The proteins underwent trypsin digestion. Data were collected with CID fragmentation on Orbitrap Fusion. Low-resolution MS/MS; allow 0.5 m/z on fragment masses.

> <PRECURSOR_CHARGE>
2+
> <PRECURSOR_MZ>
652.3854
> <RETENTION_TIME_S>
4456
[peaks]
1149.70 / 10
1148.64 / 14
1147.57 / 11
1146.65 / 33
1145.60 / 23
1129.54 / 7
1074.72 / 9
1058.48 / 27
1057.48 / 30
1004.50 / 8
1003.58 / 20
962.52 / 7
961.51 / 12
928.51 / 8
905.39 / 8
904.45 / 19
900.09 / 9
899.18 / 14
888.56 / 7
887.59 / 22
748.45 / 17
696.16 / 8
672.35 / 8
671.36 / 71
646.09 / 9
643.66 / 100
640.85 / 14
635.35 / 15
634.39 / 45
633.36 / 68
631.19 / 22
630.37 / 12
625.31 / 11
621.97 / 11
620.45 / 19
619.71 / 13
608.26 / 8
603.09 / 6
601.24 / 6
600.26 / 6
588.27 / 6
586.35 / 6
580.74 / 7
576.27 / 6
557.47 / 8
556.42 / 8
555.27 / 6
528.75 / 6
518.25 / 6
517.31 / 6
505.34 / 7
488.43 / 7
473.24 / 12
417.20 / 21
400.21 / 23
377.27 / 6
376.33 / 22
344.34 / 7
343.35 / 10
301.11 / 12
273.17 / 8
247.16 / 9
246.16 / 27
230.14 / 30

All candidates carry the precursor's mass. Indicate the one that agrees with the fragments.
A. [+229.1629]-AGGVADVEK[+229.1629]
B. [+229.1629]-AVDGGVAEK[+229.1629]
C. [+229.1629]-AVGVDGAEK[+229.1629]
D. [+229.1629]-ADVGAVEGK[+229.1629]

Answer C: [+229.1629]-AVGVDGAEK[+229.1629].

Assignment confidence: 0.99
Explained peaks: {"a1": 273.17, "b1": 301.11, "y1": 376.33, "y1 isotope": 377.27, "b2": 400.21, "y2": 505.34, "b4": 556.42, "y3": 576.27, "y4": 633.36, "p-H2O++": 643.66, "b5": 671.36, "b5 isotope": 672.35, "y5": 748.45, "y7": 904.45, "y7 isotope": 905.39, "b8": 928.51, "y8": 1003.58, "y8 isotope": 1004.50}